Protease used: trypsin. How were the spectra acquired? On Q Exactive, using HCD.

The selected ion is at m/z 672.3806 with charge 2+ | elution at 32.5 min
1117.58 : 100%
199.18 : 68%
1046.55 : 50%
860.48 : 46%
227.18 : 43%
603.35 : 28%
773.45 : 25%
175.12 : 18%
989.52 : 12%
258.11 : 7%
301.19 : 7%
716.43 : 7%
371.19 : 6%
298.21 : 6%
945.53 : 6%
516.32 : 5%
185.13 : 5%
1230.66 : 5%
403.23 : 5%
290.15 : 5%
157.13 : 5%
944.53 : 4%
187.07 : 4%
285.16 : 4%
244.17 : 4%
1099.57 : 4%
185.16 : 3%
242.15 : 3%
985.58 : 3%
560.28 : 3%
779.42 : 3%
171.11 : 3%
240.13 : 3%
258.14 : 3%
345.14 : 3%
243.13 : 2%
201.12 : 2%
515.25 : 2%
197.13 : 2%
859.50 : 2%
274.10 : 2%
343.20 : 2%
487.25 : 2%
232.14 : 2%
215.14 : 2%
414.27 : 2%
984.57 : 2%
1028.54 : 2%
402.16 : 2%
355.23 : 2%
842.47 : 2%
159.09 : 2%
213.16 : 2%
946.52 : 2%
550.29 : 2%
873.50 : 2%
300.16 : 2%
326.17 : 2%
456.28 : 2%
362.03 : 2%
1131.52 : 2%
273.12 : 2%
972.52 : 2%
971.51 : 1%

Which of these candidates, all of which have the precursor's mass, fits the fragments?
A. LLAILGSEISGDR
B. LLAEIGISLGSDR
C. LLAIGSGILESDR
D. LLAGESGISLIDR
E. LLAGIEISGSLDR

Selected: D, LLAGESGISLIDR.

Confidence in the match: high
Labelled peaks: 1117.58 = y11 | 199.18 = a2 | 1046.55 = y10 | 860.48 = y8 | 227.18 = b2 | 603.35 = y5 | 773.45 = y7 | 175.12 = y1 | 989.52 = y9 | 258.11 = int AGE | 716.43 = y6 | 371.19 = int LAGE | 298.21 = b3 | 516.32 = y4 | 185.13 = int LA | 1230.66 = y12 | 403.23 = y3 | 290.15 = y2 | 157.13 = int LA-CO | 187.07 = int GE | 1099.57 = y11-H2O | 242.15 = int LAG | 171.11 = int GI | 240.13 = int SGI-H2O | 258.14 = int SGI | 345.14 = int AGES | 201.12 = int IS | 274.10 = int GES | 1028.54 = y10-H2O | 355.23 = b4 | 842.47 = y8-H2O | 550.29 = y11-H2O²⁺ | 273.12 = y2-NH3 | 972.52 = y9-H2O isotope | 971.51 = y9-H2O